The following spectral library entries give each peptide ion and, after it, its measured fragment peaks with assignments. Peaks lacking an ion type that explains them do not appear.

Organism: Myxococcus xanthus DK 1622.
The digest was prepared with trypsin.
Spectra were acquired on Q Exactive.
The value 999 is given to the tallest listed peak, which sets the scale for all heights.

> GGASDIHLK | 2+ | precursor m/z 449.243
84.082; 524 imm. K-NH3
86.097; 589 imm. L/I
87.056; 587 a2
101.071; 449 internal GA-CO
110.072; 877 imm. H
115.051; 884 b2
129.066; 355 internal GA
129.102; 517 y1-H2O
130.086; 470 y1-NH3
131.082; 253 internal AS-CO
141.066; 999 internal AS-H2O
147.113; 725 y1
159.077; 254 internal AS
186.087; 633 b3
251.150; 472 internal IH
260.197; 375 y2
356.703; 430 y6++
366.177; 280 internal DIH
392.224; 287 y7++
397.256; 428 y3
411.726; 172 y8-H2O++
453.209; 403 internal SDIH
510.341; 412 y4
625.367; 479 y5
712.398; 942 y6
783.436; 184 y7
Match confidence: 99%

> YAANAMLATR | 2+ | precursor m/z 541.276
86.097; 324 imm. L/I
136.076; 999 imm. Y
158.092; 60 y1-NH3
175.119; 230 y1
186.087; 117 internal AN
207.113; 659 a2
235.108; 517 b2
257.124; 75 internal AAN
276.167; 55 y2
306.145; 72 b3
347.204; 118 y3
460.288; 171 y4
591.329; 230 y5
662.366; 203 y6
776.408; 230 y7
847.445; 405 y8
918.485; 139 y9
Match confidence: 99%

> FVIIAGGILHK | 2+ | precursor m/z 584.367
84.081; 108 imm. K-NH3
86.097; 999 imm. L/I
110.072; 220 imm. H
120.081; 694 imm. F
129.102; 151 y1-H2O
147.113; 68 y1
219.149; 364 a2
247.144; 382 b2
284.171; 121 y2
360.228; 130 b3
624.383; 98 y6
695.421; 194 y7
808.504; 149 y8
921.589; 129 y9
Match confidence: 99%

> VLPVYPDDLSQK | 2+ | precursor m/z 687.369
101.071; 41 imm. Q
129.102; 133 y1-H2O
136.076; 413 imm. Y
147.113; 84 y1
169.133; 889 internal PV-CO
185.165; 436 a2
197.128; 999 internal PV
213.160; 180 b2
310.213; 42 b3
360.191; 266 internal PVY
362.201; 40 y3
401.700; 89 y7++
441.199; 33 internal PDDL
475.287; 98 y4
483.233; 109 y8++
581.292; 300 y10++
590.312; 42 y5
656.286; 41 internal PDDLSQ
705.336; 33 y6
802.392; 846 y7
947.446; 35 y8-H2O
965.455; 652 y8
1064.515; 105 y9
1161.583; 228 y10
Match confidence: 99%

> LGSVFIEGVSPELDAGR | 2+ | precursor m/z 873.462
120.081; 324 imm. F
143.118; 52 a2
171.113; 215 b2
175.119; 207 y1
226.119; 94 internal GSV-H2O
233.165; 207 internal FI-CO
240.134; 253 b3-H2O
244.129; 115 internal GSV
258.145; 233 b3
261.160; 144 internal FI
303.178; 343 y3
329.220; 155 a4
339.204; 204 b4-H2O
357.213; 55 b4
391.197; 59 internal GSVF
476.286; 127 a5
486.272; 193 b5-H2O
504.283; 138 b5
531.289; 97 y5
757.383; 400 y7
844.417; 679 y8
943.483; 200 y9
1000.505; 958 y10
1111.537; 143 y11-H2O
1129.547; 999 y11
1242.629; 640 y12
1389.704; 445 y13
Match confidence: 99%